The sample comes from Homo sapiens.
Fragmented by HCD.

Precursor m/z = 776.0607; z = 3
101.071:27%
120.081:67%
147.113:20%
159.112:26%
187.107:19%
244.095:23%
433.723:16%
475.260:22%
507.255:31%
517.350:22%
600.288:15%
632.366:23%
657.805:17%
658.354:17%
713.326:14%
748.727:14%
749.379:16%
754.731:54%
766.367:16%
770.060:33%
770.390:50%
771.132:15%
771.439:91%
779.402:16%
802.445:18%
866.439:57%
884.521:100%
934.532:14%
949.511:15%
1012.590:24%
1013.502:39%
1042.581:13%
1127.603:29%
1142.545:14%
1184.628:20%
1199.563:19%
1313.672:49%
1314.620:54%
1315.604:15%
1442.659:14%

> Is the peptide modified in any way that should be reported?
Yes, the peptide has oxidation on M15.

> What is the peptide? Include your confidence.
SVIRDSLLQDGEFSM[+15.9949]DLRTK, probability 0.99

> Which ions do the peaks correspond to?
Q immonium	101.071
F immonium	120.081
y1	147.113
a2	159.112
b2	187.107
y7++	433.723
y8-CH4SO++	475.260
y8++	507.255
y4	517.350
y10++	600.288
y5	632.366
y11++	657.805
b6	658.354
y12-NH3++	713.326
parent-CH4SO+++	754.731
parent-H2O+++	770.060
parent-NH3+++	770.390
b7	771.439
y6	779.402
y7-CH4SO	802.445
y7	866.439
b8	884.521
y8-CH4SO	949.511
b9	1012.590
y8	1013.502
b10	1127.603
y9	1142.545
b11	1184.628
y10	1199.563
b12	1313.672
y11	1314.620
y12	1442.659

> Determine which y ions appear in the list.
y1, y4, y5, y6, y7, y8, y9, y10, y11 and y12.

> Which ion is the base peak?
m/z 884.521 is labelled b8, which refers to the first 8 residues (SVIRDSLL), charge 1+.